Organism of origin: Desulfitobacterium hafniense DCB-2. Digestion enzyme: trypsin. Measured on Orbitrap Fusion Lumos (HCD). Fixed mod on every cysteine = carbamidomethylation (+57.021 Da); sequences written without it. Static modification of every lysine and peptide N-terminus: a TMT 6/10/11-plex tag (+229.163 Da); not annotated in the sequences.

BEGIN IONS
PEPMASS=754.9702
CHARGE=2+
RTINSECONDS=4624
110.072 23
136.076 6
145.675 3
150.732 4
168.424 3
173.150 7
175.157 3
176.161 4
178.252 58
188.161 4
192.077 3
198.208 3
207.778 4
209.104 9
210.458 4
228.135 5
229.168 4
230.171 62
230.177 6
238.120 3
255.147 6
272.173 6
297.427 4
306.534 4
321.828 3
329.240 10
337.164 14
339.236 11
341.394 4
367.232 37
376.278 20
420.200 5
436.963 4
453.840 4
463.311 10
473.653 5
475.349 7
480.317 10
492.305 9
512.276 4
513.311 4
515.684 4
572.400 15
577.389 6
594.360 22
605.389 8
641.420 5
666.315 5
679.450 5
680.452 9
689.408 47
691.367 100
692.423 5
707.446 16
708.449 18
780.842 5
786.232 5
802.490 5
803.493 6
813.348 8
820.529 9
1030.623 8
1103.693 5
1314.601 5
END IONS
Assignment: HINIIPESK (very strong, 99%)
Mass error: +8.6 ppm; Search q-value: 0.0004; Species: Desulfitobacterium hafniense; Neutral mass: 1507.926 Da
Peak labels: y1 376.278, y2 463.311, y4 689.408, y5 802.490, b1 367.232, b2 480.317, b3 594.360, b4 707.446, b5 820.529, a1 339.236, a4 679.450, H immonium 110.072, intact tag 230.171